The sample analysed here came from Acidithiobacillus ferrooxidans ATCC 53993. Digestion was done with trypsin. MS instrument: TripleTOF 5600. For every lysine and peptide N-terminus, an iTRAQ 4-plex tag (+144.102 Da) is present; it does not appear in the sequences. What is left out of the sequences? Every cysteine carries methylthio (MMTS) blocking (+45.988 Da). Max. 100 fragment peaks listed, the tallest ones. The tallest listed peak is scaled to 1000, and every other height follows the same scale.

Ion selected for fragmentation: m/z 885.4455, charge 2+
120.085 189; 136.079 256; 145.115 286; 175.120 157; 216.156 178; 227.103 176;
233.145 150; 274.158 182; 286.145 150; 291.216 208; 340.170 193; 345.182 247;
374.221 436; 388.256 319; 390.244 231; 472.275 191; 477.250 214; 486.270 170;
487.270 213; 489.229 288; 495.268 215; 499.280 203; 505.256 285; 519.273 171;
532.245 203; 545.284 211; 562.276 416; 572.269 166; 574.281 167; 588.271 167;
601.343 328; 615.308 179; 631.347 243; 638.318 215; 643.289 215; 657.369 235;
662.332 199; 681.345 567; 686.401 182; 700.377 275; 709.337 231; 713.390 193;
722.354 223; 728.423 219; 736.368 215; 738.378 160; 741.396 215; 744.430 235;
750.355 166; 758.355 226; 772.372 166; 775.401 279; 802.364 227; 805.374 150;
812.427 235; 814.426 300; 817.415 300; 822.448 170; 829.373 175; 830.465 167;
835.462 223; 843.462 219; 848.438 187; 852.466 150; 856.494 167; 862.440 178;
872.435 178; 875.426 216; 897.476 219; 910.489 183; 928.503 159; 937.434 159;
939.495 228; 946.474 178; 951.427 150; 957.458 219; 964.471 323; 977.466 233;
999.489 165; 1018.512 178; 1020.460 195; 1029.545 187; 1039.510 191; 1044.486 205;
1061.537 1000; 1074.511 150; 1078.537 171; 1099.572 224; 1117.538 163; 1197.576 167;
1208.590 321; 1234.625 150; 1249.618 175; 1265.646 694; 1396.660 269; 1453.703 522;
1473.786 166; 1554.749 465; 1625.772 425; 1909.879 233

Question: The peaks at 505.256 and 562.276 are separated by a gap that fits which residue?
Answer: gap=57.020; residue=glycine (G); residue mass=57.021

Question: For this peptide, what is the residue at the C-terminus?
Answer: Arginine, i.e. R.

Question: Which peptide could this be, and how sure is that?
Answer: ATGMGFPELCATILR
Assignment confidence: 99%

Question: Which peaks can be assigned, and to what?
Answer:
| m/z | ion |
|---|---|
| 1061.537 | y9 |
| 1265.646 | y11 |
| 1453.703 | y13 |
| 1554.749 | y14 |
| 374.221 | b3 |
| 562.276 | b5 |
| 505.256 | b4 |
| 1396.660 | y12 |
| 709.337 | b6 |
| 835.462 | y7 |
| 946.474 | y8-18 |
| 175.120 | y1 |

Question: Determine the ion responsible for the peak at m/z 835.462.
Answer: It is y7 at m/z 835.462: the last 7 residues (LCATILR), charge 1+.

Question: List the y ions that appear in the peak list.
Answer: y1, y7, y9, y11, y12, y13 and y14.

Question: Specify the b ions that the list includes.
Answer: b3, b4, b5 and b6.